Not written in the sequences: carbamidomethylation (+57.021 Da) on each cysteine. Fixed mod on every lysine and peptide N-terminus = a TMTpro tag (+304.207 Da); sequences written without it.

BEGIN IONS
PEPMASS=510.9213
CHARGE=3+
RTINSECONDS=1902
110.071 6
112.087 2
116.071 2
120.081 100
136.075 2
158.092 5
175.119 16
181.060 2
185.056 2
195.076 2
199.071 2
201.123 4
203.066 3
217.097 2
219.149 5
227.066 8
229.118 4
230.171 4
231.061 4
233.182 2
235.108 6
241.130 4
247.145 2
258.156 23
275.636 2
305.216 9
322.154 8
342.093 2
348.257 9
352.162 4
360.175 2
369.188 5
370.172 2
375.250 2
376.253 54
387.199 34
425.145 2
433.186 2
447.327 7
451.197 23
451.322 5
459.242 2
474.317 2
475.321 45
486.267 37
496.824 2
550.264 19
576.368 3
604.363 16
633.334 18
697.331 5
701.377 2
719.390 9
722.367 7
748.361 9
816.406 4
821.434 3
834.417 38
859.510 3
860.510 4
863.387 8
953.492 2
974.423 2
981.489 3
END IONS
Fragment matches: 175.119 y1; 322.154 y2; 451.197 y3; 550.264 y4; 275.636 y4^2; 697.331 y5; 376.253 b1; 475.321 b2; 604.363 b3; 719.390 b4; 834.417 b5; 981.489 b6; 158.092 y1-17; 258.156 y2-64; 387.199 y3-64; 433.186 y3-18; 217.097 y3-18^2; 486.267 y4-64; 633.334 y5-64; 748.361 y6-64; 863.387 y7-64; 701.377 b4-18; 816.406 b5-18; 348.257 a1; 447.327 a2; 576.368 a3; 953.492 a6; 201.123 internal VE-28; 203.066 internal DD-28; 219.149 internal FV-28; 229.118 internal VE; 231.061 internal DD; 247.145 internal FV; 112.087 immonium R-17; 120.081 immonium F; 305.216 tag ion
Proposed peptides: {"AVEDDFVEM(ox)R": "firm"}
Modifications: oxidation on M9 | Formula: C59[13C]7H104N14[15N]2O23S | Share of listed intensity explained: 85% | Bond coverage: 9 of 9 | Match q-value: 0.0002 | Protein: Mini-chromosome maintenance complex-binding protein (MCMBP, Q9BTE3) | Position in protein: 572-581 | Neutral mass: 1529.742 Da | Order not shown by the fragments: none

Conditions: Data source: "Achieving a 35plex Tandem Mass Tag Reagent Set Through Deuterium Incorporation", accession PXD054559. Organism of origin: Homo sapiens. Recorded for this sample: material: cells. The proteins had been digested by trypsin. The data were collected using HCD fragmentation.